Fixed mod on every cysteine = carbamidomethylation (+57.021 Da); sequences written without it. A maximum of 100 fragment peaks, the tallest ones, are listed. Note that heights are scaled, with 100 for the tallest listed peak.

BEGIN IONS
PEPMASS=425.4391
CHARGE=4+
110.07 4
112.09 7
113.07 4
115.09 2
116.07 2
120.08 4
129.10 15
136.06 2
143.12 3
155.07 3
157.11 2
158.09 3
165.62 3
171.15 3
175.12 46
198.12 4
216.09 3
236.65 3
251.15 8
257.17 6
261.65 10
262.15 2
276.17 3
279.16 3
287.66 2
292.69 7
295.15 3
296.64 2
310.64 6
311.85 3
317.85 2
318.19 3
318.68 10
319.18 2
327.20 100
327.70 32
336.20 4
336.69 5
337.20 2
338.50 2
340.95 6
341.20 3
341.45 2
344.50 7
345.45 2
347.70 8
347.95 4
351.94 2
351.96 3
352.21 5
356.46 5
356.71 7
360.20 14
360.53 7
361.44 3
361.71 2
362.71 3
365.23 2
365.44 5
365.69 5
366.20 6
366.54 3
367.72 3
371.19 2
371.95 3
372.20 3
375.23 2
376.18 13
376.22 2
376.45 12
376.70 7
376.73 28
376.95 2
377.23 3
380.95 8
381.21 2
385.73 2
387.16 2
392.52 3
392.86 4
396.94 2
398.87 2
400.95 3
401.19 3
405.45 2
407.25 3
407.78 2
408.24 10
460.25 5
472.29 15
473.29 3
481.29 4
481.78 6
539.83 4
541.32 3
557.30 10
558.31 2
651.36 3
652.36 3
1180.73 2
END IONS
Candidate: KENLRLS[+79.9663]GVVT[+79.9663]S[+79.9663]R
Probability: 0.55
Lower-ranked matches: n/a
Measured neutral mass: 1697.727 Da
Fragment annotation: {"175.12": "y1", "372.20": "b3", "327.20": "b8+++ or b9-H3PO4+++", "360.20": "b9+++ or b10-H3PO4+++", "380.95": "y6-H2O++ or y6-NH3++"}

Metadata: The biological source of the sample is Homo sapiens. Conditions of this sample: material: cultured cells (cell line). Measurements were performed with Q Exactive HF as the instrument. The fragment scans are low resolution (about ±0.5 m/z).